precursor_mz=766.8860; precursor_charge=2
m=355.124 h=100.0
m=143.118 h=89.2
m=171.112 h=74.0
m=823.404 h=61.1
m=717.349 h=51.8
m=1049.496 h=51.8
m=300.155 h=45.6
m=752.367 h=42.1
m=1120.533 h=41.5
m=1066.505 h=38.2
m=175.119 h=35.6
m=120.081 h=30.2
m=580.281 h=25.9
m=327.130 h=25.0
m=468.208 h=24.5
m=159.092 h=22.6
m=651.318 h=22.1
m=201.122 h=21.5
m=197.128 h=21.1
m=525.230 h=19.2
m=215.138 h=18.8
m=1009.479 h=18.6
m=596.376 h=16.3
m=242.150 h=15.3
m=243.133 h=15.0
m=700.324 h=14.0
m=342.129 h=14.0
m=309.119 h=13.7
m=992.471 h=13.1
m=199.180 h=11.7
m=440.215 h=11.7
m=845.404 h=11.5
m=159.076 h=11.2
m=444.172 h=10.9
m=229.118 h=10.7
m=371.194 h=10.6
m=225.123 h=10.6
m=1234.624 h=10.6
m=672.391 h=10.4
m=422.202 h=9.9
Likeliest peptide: GLEIAGFQPC[Carbamidomethyl]WVR [0.99]
Mass error: -2.0 ppm | Explained intensity: 51% | Bonds covered: 8 of 12 | Neutral mass: 1531.757 Da | Stretches of unproven order: G1-L2, P9-V12
Peak identities: y1 = 175.119 | y5 = 717.349 | y6 = 845.404 | y7 = 992.471 | y8 = 1049.496 | y9 = 1120.533 | b2 = 171.112 | b3 = 300.155 | y5-NH3 = 700.324 | a2 = 143.118 | internal-LE-CO = 215.138 | internal-LE-H2O = 225.123 | internal-IAG = 242.150 | internal-LE = 243.133 | internal-EIAG = 371.194 | internal-PC[Carbamidomethyl]W = 444.172 | imm. F = 120.081 | imm. W = 159.092

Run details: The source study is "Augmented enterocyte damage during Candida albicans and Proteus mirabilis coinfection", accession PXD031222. Species in the dataset: Candida albicans and Proteus mirabilis HI4320. Sample details: strain: HI4320; medium: KBM cell culture medium; treatment: none (unconditioned medium); time: 5 h. The peptides come from proteins digested with trypsin. The measurements were made on Q Exactive HF.